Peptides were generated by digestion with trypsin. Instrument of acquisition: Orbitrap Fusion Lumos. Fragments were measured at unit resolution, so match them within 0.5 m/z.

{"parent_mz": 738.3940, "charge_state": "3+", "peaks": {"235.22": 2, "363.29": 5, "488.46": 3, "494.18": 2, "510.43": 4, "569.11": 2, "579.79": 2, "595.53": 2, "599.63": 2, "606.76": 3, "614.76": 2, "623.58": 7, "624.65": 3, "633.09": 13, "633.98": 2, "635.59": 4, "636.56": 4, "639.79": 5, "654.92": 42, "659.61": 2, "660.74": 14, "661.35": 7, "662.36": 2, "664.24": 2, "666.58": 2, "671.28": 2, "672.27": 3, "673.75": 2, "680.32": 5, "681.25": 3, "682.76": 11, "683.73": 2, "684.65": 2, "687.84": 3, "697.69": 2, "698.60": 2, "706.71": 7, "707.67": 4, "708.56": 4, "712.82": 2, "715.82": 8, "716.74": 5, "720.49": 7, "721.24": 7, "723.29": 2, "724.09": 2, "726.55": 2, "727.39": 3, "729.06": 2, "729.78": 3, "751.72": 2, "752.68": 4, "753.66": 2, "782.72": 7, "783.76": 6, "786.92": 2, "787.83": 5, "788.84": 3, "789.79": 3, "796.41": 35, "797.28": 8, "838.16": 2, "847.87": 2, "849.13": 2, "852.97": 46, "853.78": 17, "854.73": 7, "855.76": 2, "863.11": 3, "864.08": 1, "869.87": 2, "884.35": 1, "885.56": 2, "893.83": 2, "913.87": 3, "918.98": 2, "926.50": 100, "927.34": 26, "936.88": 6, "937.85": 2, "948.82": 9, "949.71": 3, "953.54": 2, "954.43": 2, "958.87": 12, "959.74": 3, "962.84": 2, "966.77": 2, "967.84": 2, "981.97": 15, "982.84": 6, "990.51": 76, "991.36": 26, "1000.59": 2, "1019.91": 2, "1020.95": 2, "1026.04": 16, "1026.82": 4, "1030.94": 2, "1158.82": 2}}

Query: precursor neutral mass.
In daltons, 2212.160, from (m/z − 1.00728) × 3.

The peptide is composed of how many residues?
19 amino acid residues.

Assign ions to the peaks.
y6 = 672.27 | y11++ = 633.09 | y12++ = 682.76 | y14++ = 796.41 | y15++ = 852.97 | y16++ = 926.50 | y17+++ = 660.74 | y18++ = 1026.04 | b3 = 363.29 | b4 = 510.43 | b17++ or y17++ = 990.51

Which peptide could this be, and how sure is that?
{"YAQFIQVVYDSLNKNPVSK": 0.90}